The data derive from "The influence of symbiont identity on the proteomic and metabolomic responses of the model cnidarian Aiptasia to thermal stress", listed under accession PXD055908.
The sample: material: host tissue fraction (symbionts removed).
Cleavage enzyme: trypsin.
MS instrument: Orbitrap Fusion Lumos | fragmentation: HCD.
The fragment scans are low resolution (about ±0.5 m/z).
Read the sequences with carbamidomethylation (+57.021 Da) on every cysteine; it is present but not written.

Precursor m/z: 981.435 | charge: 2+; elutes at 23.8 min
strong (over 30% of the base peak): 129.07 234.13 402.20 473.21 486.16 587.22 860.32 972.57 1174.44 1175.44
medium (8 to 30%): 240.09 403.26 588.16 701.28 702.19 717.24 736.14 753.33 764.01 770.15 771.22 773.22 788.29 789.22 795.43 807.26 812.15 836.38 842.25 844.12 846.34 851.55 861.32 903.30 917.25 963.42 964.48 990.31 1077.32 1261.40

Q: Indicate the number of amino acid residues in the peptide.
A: 19 amino acid residues.

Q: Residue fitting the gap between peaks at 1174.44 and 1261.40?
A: A gap of 86.96 fits serine (S), residue mass 87.03.

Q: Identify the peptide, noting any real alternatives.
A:
1) [Acetyl]-AEKDTNSPSSGEEDAPASK 99%

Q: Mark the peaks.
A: y4 = 402.20; y12 = 1174.44; y5 = 473.21; y1-H2O = 129.07; precursor-H2O++ = 972.57; y12 isotope = 1175.44; b4 = 486.16; y17++ = 860.32; y2 = 234.13; b5 = 587.22; y9 = 903.30; b7-NH3 = 771.22; b7 = 788.29; y13 = 1261.40; y10 = 990.31; y4 isotope = 403.26; y17-H2O++ = 851.55; b6 = 701.28; b7-H2O = 770.15; y7 = 717.24; y11 = 1077.32; y8 = 846.34